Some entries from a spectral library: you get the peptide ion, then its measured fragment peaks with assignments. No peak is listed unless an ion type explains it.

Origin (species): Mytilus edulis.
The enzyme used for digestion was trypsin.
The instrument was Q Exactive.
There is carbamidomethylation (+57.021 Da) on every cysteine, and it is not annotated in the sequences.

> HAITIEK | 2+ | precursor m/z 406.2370
110.071 / 100 Imm-H
84.081 / 64 Imm-K-NH3
209.103 / 55 b2
130.086 / 52 y1-NH3
74.060 / 49 Imm-T
147.113 / 48 y1
102.055 / 46 Imm-E
129.102 / 45 y1-H2O
86.097 / 36 Imm-L/I
181.108 / 28 a2
84.045 / 25 Imm-E-H2O
258.144 / 24 y2-H2O
333.187 / 21 b6++
304.177 / 18 b3-H2O
423.232 / 18 b4
322.187 / 17 b3
276.154 / 13 y2
518.304 / 9 b5-H2O
603.370 / 9 y5
674.402 / 6 y6
286.176 / 5 int(AIT)
536.316 / 4 b5
665.356 / 4 b6
Certainty: 0.99

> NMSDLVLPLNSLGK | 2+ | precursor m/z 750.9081
728.428 / 100 y7
841.510 / 64 y8
246.090 / 34 b2
218.095 / 29 a2
325.186 / 20 int(PLN)
940.581 / 20 y9
448.146 / 19 b4
1255.728 / 19 y12
518.294 / 16 y5
129.102 / 16 y1-H2O
316.148 / 13 int(SDL)
201.123 / 13 int(SL)
404.248 / 12 y4
412.218 / 12 int(PLNS)
229.063 / 12 b2-NH3
183.148 / 12 int(LP-CO)
229.116 / 12 int(DL)
211.143 / 12 int(LP)
561.239 / 11 b5
1168.682 / 10 y11
711.402 / 9 y7-NH3
204.133 / 9 y2
525.301 / 9 int(PLNSL)
228.133 / 8 int(LN)
104.053 / 8 Imm-M
334.105 / 8 int(MSD)
710.411 / 8 y7-H2O
415.218 / 7 int(SDLV)
147.112 / 6 y1
1053.649 / 6 y10
430.136 / 6 b4-H2O
544.205 / 6 b5-NH3
333.121 / 6 b3
431.121 / 4 b4-NH3
200.139 / 4 int(LN-CO)
213.159 / 3 int(LV)
316.095 / 3 b3-NH3
183.112 / 3 int(SL-H2O)
Certainty: 0.99

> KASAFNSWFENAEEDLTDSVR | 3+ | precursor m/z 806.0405
934.445 / 100 y8
1063.486 / 81 y9
577.297 / 70 y5
690.377 / 65 y6
361.219 / 58 y3
892.433 / 36 b8
1039.488 / 34 b9
706.341 / 34 b7
1134.521 / 33 y10
1168.541 / 30 b10
476.244 / 29 y4
175.118 / 28 y1
875.400 / 16 b8-NH3
1248.557 / 15 y11
1046.484 / 13 y9-NH3
1377.622 / 11 y12
277.116 / 11 int(FE)
916.432 / 11 y8-H2O
1151.511 / 11 b10-NH3
505.267 / 10 b5
315.128 / 9 int(ENA)
186.087 / 8 int(NA)
619.323 / 8 b6
200.138 / 6 b2
Certainty: 0.99

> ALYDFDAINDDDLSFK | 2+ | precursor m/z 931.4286
953.423 / 100 y8
136.075 / 95 Imm-Y
1066.506 / 69 y9
157.133 / 55 a2
1137.557 / 50 y10
1399.616 / 44 y12
1252.565 / 44 y11
381.211 / 43 y3
185.128 / 38 b2
839.372 / 36 y7
279.097 / 36 int(YD)
494.293 / 35 y4
609.322 / 29 y5
724.340 / 28 y6
147.112 / 28 y1
129.102 / 17 y1-H2O
1514.650 / 16 y13
541.194 / 14 int(YDFD)
263.102 / 14 int(DF)
463.219 / 14 b4
294.180 / 13 y2
334.139 / 12 int(FDA)
392.178 / 11 int(LYD)
796.345 / 11 b7
378.129 / 11 int(DFD)
449.164 / 10 int(DFDA)
235.106 / 9 int(SF)
348.191 / 8 b3
277.153 / 8 y2-NH3
251.101 / 7 int(YD-CO)
130.086 / 7 y1-NH3
187.070 / 6 int(DA)
Certainty: 0.99